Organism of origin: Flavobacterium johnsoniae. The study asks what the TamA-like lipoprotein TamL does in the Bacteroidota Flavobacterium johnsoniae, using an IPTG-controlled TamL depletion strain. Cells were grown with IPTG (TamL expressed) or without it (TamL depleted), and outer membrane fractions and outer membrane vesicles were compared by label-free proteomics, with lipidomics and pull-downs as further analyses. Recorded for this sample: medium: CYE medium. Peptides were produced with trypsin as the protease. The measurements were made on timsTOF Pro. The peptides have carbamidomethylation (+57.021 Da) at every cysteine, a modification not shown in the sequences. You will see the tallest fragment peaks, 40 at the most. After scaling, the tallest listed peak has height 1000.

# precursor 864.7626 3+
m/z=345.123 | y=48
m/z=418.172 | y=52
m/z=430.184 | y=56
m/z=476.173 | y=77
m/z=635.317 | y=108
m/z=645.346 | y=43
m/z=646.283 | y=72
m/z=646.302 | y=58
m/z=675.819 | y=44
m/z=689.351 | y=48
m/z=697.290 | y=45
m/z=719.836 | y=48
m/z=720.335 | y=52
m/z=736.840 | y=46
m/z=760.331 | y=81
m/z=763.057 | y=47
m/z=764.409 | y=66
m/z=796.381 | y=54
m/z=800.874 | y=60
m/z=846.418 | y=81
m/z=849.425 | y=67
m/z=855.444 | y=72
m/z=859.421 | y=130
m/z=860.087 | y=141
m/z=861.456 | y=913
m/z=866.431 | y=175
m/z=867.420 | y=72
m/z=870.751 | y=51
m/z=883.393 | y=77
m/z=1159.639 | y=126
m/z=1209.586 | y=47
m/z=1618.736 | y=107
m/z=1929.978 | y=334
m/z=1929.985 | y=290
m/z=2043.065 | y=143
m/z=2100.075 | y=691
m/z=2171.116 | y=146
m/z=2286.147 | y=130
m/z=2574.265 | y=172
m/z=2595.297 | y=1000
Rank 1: GSYNAGLGYYKEESVLPGQKFER
Match probability: 0.99
Error: +0.1 ppm; Intensity explained: 52%; Bonds covered: 12 of 22; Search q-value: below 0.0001; Protein: TonB-linked outer membrane protein, SusC/RagA family (SAMN05444388_11739, A0A1M5VFT2); Observed mass: 2591.266 Da; Order taken from the database: G1-N4, Y10-E12, E13-S14, G18-E22
Fragment matches:
m/z=345.123 | y=48 | id=n/a
m/z=418.172 | y=52 | id=n/a
m/z=430.184 | y=56 | id=n/a
m/z=476.173 | y=77 | id=b_5-NH3
m/z=635.317 | y=108 | id=n/a
m/z=645.346 | y=43 | id=y_11^2+
m/z=646.283 | y=72 | id=b_7-NH3
m/z=646.302 | y=58 | id=n/a
m/z=675.819 | y=44 | id=n/a
m/z=689.351 | y=48 | id=n/a
m/z=697.290 | y=45 | id=n/a
m/z=719.836 | y=48 | id=n/a
m/z=720.335 | y=52 | id=b_8
m/z=736.840 | y=46 | id=n/a
m/z=760.331 | y=81 | id=b_14^2+
m/z=763.057 | y=47 | id=n/a
m/z=764.409 | y=66 | id=y_6
m/z=796.381 | y=54 | id=n/a
m/z=800.874 | y=60 | id=b_15-H2O^2+
m/z=846.418 | y=81 | id=n/a
m/z=849.425 | y=67 | id=n/a
m/z=855.444 | y=72 | id=y_14^2+
m/z=859.421 | y=130 | id=n/a
m/z=860.087 | y=141 | id=n/a
m/z=861.456 | y=913 | id=y_7
m/z=866.431 | y=175 | id=b_16^2+
m/z=867.420 | y=72 | id=n/a
m/z=870.751 | y=51 | id=n/a
m/z=883.393 | y=77 | id=b_9
m/z=1159.639 | y=126 | id=n/a
m/z=1209.586 | y=47 | id=b_22^2+
m/z=1618.736 | y=107 | id=b_15
m/z=1929.978 | y=334 | id=y_16
m/z=1929.985 | y=290 | id=n/a
m/z=2043.065 | y=143 | id=y_17
m/z=2100.075 | y=691 | id=y_18
m/z=2171.116 | y=146 | id=y_19
m/z=2286.147 | y=130 | id=n/a
m/z=2574.265 | y=172 | id=n/a
m/z=2595.297 | y=1000 | id=n/a